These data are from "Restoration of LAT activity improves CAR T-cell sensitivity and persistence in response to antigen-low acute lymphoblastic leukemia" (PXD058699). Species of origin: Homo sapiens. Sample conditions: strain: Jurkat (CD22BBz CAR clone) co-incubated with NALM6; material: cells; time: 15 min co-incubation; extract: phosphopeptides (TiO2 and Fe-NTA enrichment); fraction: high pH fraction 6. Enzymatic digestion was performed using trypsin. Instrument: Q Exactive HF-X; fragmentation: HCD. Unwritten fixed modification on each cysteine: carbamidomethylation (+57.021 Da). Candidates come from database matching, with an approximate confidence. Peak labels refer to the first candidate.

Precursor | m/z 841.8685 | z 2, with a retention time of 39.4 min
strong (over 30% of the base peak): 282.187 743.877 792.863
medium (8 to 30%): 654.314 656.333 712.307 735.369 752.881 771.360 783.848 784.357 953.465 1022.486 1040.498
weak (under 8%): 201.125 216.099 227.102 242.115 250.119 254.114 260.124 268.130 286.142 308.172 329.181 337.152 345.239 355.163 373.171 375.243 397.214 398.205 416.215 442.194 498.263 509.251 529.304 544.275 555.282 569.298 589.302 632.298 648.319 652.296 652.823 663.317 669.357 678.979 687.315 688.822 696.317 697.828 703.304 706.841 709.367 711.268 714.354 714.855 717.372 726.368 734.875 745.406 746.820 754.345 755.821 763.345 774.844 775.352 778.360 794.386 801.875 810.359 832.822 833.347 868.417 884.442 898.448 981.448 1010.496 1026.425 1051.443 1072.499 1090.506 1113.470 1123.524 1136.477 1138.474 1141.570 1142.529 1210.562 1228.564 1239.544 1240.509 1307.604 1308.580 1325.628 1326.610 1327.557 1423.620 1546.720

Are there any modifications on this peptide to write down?
Affirmative: phosphorylation on S8 and a heavy SILAC label on R16.

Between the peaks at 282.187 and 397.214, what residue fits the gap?
A gap of 115.027 fits aspartate (D), residue mass 115.027.

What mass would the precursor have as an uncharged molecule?
The expression (m/z − 1.00728) × 2 evaluates to 1681.722 Da.

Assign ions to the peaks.
282.19 y(2) +TR[+6.0201] | 397.21 y(3) +D | 498.26 y(4) +T | 569.30 y(5) +A | 656.33 y(6) +S | 771.36 y(7) +D | 884.44 y(8) +I | 1051.44 y(9) +S[+79.9663] | 1138.47 y(10) +S | 712.31 y(13)^2+ +PST | 755.82 y(14)^2+ +S | 260.12 b(3) +TAS | 953.47 y(9)-98 | 1040.50 y(10)-98 | 1325.63 y(13)-98 | 663.32 y(13)-98^2+ | 703.30 y(13)-18^2+ | 706.84 y(14)-98^2+ | 746.82 y(14)-18^2+ | 242.12 b(3)-18 | 833.35 parent-17^2+ | 268.13 PST-18 internal | 286.14 PST internal | 373.17 SPST internal

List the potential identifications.
TASPSTSS[+79.9663]IDSATDTR[+6.0201] [almost certain, 98%]

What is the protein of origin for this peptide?
Arf-GAP with coiled-coil, ANK repeat and PH domain-containing protein 3 (ACAP3, Q96P50), residues 381 to 396.

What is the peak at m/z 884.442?
m/z 884.442 is y(8): the last 8 residues (IDSATDTR), charge 1+.

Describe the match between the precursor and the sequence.
Theory gives m/z 841.8642; the error is then +5.1 ppm.

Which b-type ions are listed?
b3.